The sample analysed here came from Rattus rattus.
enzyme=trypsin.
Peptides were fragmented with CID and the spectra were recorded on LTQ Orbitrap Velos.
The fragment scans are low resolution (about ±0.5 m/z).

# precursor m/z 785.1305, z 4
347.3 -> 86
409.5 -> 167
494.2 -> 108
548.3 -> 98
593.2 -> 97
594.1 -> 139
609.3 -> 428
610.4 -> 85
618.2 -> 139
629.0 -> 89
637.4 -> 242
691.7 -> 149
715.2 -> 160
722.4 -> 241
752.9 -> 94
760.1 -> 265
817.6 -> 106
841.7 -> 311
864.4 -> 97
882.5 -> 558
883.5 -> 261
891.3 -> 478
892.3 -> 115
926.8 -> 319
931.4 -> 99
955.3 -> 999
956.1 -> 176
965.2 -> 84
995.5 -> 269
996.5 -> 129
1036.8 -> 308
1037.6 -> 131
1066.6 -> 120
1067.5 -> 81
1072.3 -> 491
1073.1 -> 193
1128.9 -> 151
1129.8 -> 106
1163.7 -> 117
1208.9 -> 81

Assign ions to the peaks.
y3 347.3
b5++ 409.5
y4 494.2
y5 609.3
y5 13C 610.4
b10++ 629.0
y6 722.4
b12++ 760.1
b5 817.6
b13++ 841.7
y7-H2O 864.4
y7 882.5
y7 13C 883.5
b14++ 891.3
b15++ 926.8
b16++ 955.3
y8 995.5
y8 13C 996.5
b17++ 1036.8
y9 1066.6
y9 13C 1067.5
b18++ 1072.3
b19++ 1128.9
b20++ 1208.9

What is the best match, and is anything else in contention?
(+304.21)-RGEAVPEAAAM(+15.99)DYVAGYALC(+57.02)LDM(+15.99)TAR [confident, 99%]

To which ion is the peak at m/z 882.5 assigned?
m/z 882.5 represents y7, namely the last 7 residues (CLDMTAR), charge 1+.

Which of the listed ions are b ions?
b5, b10, b12, b13, b14, b15, b16, b17, b18, b19 and b20.

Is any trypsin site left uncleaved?
Missed cleavages: 1; C-terminal to R1.

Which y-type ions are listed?
y3, y4, y5, y6, y7, y8 and y9.